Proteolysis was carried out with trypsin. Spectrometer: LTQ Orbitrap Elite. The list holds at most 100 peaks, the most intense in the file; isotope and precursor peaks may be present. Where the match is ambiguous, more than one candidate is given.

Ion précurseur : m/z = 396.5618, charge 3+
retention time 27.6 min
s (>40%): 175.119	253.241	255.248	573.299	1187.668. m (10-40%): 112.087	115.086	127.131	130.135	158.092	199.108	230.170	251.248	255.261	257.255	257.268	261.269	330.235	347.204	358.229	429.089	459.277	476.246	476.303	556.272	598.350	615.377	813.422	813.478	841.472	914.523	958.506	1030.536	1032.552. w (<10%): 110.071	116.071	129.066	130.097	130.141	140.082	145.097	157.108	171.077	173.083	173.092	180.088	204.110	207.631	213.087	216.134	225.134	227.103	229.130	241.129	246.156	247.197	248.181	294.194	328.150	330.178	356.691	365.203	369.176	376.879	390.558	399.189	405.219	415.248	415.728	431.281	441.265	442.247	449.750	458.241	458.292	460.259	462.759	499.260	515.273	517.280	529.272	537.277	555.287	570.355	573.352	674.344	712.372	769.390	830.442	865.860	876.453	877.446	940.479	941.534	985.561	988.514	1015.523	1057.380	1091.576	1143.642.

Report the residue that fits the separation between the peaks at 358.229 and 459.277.
Between the peaks lies a gap of 101.048, matching threonine (T), for which the residue mass is 101.048.

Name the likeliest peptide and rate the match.
[TMT6plex]-QTRPETAR
Estimated confidence: 0.99
Other contenders: none

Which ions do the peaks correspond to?
immonium R-NH3 = 112.087, reporter = 127.131, reporter = 130.135, reporter = 130.141, y1-H2O = 157.108, y1-NH3 = 158.092, y1 = 175.119, y2-NH3 = 229.130, cleaved tag = 230.170, y2 = 246.156, int PET = 328.150, y3-NH3 = 330.178, a1 = 330.235, y3 = 347.204, y6-NH3++ = 356.691, b1 = 358.229, y6++ = 365.203, p-H2O+++ = 390.558, int PETA = 399.189, y7++ = 415.728, a2 = 431.281, b2-H2O = 441.265, b2-NH3 = 442.247, b2 = 459.277, b6-H2O++ = 462.759, y4 = 476.246, y5-H2O = 555.287, y5-NH3 = 556.272, y5 = 573.299, b3-NH3 = 598.350, b3 = 615.377, y6-NH3 = 712.372, y7-NH3 = 813.422, a5 = 813.478, y7 = 830.442, b5 = 841.472, p = 1187.668

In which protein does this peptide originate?
Ribosomal protein S10 (A0A3Q2FWB5), residues 97 to 104.